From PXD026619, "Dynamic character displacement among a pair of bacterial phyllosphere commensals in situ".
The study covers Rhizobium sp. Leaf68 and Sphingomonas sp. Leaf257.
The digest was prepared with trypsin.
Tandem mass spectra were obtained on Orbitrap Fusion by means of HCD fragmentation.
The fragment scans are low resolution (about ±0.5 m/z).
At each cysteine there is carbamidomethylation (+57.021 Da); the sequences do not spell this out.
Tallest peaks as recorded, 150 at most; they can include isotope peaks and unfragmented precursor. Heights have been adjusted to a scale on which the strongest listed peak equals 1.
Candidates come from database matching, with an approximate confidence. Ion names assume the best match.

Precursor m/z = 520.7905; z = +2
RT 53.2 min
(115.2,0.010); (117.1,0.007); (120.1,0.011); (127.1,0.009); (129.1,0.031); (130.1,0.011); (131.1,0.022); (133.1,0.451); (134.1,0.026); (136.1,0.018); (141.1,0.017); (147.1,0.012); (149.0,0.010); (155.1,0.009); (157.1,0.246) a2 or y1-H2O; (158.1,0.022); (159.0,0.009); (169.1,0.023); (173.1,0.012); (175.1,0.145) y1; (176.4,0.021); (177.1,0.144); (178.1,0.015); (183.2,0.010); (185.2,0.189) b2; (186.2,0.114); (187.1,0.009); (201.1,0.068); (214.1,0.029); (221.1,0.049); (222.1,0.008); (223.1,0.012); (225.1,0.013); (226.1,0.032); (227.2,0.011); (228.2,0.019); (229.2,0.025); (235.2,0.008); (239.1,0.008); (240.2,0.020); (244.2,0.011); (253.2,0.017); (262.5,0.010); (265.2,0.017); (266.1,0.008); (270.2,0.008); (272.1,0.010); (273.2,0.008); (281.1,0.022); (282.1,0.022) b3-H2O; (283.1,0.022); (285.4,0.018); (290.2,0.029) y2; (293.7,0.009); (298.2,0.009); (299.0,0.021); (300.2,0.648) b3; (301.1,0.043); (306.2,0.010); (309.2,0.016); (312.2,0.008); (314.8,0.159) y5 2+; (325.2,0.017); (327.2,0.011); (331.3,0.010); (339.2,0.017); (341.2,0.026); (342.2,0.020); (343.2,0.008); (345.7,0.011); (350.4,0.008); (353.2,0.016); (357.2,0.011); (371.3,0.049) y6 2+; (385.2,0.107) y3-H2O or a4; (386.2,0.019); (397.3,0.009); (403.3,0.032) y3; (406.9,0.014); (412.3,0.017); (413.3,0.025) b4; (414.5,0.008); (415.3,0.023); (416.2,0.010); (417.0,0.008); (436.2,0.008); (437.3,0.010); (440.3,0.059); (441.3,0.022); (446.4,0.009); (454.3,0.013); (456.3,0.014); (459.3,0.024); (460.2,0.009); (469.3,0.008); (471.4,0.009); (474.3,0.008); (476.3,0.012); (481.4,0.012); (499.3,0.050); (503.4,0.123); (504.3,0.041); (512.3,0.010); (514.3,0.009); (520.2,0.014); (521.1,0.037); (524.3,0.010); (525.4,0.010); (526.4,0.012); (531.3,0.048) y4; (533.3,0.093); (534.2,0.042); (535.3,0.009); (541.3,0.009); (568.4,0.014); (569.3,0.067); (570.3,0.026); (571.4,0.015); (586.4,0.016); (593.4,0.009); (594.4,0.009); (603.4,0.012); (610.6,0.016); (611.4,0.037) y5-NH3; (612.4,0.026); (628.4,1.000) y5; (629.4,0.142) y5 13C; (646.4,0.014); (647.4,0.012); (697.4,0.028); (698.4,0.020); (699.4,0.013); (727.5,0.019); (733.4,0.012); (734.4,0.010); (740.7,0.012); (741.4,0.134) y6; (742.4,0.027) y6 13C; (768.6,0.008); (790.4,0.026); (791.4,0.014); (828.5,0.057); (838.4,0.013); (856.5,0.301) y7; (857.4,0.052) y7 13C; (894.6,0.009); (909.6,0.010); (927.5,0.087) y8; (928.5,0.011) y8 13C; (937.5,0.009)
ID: LADLPQIDR
Est. probability: 99%
Modifications: none; Precursor error: +0.2 ppm; Precursor neutral mass: 1039.566 Da